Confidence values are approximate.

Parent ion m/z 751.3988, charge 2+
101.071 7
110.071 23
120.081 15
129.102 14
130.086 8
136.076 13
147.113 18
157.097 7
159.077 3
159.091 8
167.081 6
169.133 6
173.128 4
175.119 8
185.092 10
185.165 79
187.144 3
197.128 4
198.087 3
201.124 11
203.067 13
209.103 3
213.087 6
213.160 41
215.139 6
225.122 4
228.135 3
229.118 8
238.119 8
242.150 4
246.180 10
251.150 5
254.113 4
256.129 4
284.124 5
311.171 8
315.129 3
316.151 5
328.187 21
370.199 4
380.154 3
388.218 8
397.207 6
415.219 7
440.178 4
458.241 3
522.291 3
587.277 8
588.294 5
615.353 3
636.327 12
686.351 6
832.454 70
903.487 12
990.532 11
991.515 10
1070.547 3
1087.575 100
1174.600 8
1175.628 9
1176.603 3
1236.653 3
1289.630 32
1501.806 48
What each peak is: y10 at 1087.58, a2 at 185.17, y7 at 832.45, b2 at 213.16, y12 at 1289.63, b3 at 328.19, y1 at 147.11, immonium F at 120.08, y1-18 at 129.10, internal DS at 203.07, y8 at 903.49, y5 at 636.33, y9 at 990.53, internal LD-28 at 201.12, y2 at 246.18, internal SP at 185.09, internal PVN at 311.17, internal PSA-18 at 238.12, y1-17 at 130.09, internal PVNFE at 587.28, internal LD at 229.12, y11 at 1174.60, internal SP-28 at 157.10, b4 at 415.22, internal SP-18 at 167.08, internal PV-28 at 169.13, internal PVNFEV at 686.35, b4-18 at 397.21, internal LDS at 316.15, internal PV at 197.13, internal PSA at 256.13, internal SA at 159.08, internal PVNF at 458.24, y10-17 at 1070.55, y4 at 522.29
Likeliest peptide: VLDSPSAPVNFEVK 99%
Mods: none
Elemental formula: C68H108N16O22
Explained intensity: 73%
Bonds covered: 10 of 13
Source protein: Titin isoform X1 (ttn.2, A0AC58GHF7)
Protein's organism: Danio rerio
Stretches of unproven order: V1-L2, P8-V9, F11-E12

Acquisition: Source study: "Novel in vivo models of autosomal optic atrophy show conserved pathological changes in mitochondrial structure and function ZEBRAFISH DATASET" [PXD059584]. Organism of origin: Danio rerio. Sample conditions: material: larval heads. enzyme=trypsin. Acquisition was done on Q Exactive. Fragments with a clear isotope pattern were recalculated as singly charged ions.